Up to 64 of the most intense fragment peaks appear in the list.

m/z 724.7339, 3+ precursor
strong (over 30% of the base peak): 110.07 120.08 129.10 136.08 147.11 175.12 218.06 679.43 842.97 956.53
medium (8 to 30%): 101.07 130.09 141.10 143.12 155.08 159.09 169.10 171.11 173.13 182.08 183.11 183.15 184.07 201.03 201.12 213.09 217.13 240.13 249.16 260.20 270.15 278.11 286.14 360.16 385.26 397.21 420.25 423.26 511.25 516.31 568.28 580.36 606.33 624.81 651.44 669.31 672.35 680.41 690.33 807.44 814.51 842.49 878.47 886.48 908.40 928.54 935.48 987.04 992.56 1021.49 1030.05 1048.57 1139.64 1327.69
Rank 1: RPAVGVVYNPALDTLWTATK
Assignment confidence: 90%
Alternatives: -
Mods: none
Monoisotopic mass: 2171.1739 Da
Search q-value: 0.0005
Measured neutral mass: 2171.180 Da
Order not fixed by the main ion series: R1-V6, P10-A11, D13-L15, T17-T19
Ions assigned:
m/z 129.10: y1-H2O
m/z 130.09: y1-NH3
m/z 136.08: immonium Y
m/z 147.11: y1
m/z 159.09: immonium W
m/z 397.21: PALD internal
m/z 420.25: y4
m/z 580.36: b6
m/z 606.33: y5
m/z 651.44: a7
m/z 679.43: b7
m/z 842.49: b8
m/z 928.54: a9
m/z 935.48: y8
m/z 956.53: b9
m/z 1048.57: y9

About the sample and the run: Organism: Neurospora crassa. Sample conditions: strain: FGSC 2489; genotype: wild type; medium: Vogel's salts, pre-grown on 2% sucrose; treatment: D-xylose; dose: 2 mM; time: 2 minute. Enzyme used for proteolysis: trypsin. Acquired on Q Exactive.